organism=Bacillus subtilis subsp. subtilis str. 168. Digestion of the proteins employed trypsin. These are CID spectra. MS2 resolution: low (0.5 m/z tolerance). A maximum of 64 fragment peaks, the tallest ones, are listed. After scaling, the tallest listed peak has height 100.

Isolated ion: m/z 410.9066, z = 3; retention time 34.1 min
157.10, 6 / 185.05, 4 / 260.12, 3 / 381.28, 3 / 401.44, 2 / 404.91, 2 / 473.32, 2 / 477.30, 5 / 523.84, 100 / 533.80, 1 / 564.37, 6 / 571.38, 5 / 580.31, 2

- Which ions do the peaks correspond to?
  y2 +LK 260.12 | y9++ 523.84 | b2 +AI 185.05 | y10-H2O++ 571.38 | b9-H2O++ 477.30 | a2 157.10 | parent-H2O+++ 404.91

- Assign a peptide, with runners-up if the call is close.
  AITDALRTELK (confidence 0.99)

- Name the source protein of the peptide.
  Pyruvate dehydrogenase E1 component subunit beta (pdhB, P21882), residues 9 to 19.

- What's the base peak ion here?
  The ion at m/z 523.84 is y9++, corresponding to the last 9 residues (TDALRTELK), charge 2+.

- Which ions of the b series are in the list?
  b2.